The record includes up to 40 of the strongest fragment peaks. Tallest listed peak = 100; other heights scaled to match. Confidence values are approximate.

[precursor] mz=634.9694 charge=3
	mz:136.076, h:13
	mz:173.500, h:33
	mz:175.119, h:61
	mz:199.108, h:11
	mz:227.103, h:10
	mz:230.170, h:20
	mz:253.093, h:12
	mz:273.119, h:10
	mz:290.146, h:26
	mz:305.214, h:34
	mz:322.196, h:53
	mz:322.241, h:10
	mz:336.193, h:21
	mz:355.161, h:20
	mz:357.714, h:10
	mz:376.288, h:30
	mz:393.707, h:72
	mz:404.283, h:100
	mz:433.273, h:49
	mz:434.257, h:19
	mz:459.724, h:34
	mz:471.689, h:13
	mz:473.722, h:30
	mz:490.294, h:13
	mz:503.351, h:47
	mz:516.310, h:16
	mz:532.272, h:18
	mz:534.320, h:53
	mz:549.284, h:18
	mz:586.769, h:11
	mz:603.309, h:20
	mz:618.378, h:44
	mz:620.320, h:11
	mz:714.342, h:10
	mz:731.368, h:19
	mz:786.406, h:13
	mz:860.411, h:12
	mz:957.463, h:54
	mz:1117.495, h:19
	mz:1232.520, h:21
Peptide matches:
  [TMTpro]-QTHDC[Carbamidomethyl]PEQALEDR: confident, 99%
Chemical formula: C71[13C]7H124N22[15N]2O29S | Error: +0.1 ppm | Explained intensity: 57% | Stretches of unproven order: L10-E11
Ions assigned:
- y1, 175.119
- y2, 290.146
- y4, 532.272
- y5, 603.309
- y6, 731.368
- y7, 860.411
- y8, 957.463
- y9, 1117.495
- y10, 1232.520
- b1, 433.273
- b2, 534.320
- b3^2, 336.193
- b4, 786.406
- b4^2, 393.707
- b5^2, 473.722
- b7^2, 586.769
- y2-NH3, 273.119
- y6-NH3, 714.342
- b2-H2O, 516.310
- PE-CO internal, 199.108
- PE internal, 227.103
- HD internal, 253.093
- PEQ internal, 355.161
- intact tag, 305.214

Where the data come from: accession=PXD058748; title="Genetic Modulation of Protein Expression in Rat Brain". Species: Rattus norvegicus. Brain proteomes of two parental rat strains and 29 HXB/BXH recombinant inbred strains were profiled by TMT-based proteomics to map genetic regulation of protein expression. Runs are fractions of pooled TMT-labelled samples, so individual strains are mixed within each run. Sample details: material: whole brain. The digesting enzyme was trypsin. Which instrument and fragmentation? Orbitrap Fusion and HCD.